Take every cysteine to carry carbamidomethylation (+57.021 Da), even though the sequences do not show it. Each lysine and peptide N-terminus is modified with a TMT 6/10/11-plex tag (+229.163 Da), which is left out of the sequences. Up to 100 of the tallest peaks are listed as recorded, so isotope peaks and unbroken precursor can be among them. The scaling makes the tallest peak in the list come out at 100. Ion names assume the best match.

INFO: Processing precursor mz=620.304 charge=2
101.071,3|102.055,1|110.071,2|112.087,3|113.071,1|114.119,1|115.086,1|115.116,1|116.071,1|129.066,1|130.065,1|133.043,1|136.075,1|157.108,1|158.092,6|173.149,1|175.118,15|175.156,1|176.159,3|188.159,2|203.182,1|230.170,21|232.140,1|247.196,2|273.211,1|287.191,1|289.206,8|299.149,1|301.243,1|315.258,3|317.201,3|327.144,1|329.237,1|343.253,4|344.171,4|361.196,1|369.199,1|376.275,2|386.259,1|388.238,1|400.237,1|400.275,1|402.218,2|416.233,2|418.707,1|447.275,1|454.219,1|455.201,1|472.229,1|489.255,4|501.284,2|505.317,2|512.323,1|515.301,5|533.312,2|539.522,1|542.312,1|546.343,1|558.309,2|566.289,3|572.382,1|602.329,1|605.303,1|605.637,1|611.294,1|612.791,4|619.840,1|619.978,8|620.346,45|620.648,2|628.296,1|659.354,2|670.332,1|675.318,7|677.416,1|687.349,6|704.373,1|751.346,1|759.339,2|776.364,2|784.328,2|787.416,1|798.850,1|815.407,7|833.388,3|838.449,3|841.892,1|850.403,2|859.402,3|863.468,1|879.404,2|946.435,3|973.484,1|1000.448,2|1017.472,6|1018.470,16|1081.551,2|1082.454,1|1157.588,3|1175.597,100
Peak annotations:
175.12	y1
361.20	y2
489.26	y3
675.32	y5
776.36	y6
317.20	b1
751.35	b5
879.40	b6
157.11	y1-H2O
158.09	y1-NH3
344.17	y2-NH3
472.23	y3-NH3
759.34	y6-NH3
859.40	y7-CH4SO
400.24	b2-CH4SO
501.28	b3-CH4SO
558.31	b4-CH4SO
687.35	b5-CH4SO
815.41	b6-CH4SO
289.21	a1
611.29	p-H2O++
101.07	immonium Q
102.06	immonium E
112.09	immonium R-NH3
230.17	intact tag
Call: SM[Oxidation]TGEQWR, probability 0.99
PTMs: oxidation on M2
Elemental formula: C49[13C]4H83N14[15N]O17S
Monoisotopic mass: 1238.5917 Da
Backbone bonds with an ion: 6 of 7
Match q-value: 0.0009
Taxon: Nematostella vectensis
Stretches of unproven order: G4-E5

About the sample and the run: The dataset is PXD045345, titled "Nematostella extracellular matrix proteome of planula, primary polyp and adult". Taxonomy: Nematostella vectensis. Experimental condition: material: decellularized mesoglea (extracellular matrix). Digest: trypsin. Spectra were acquired on Q Exactive.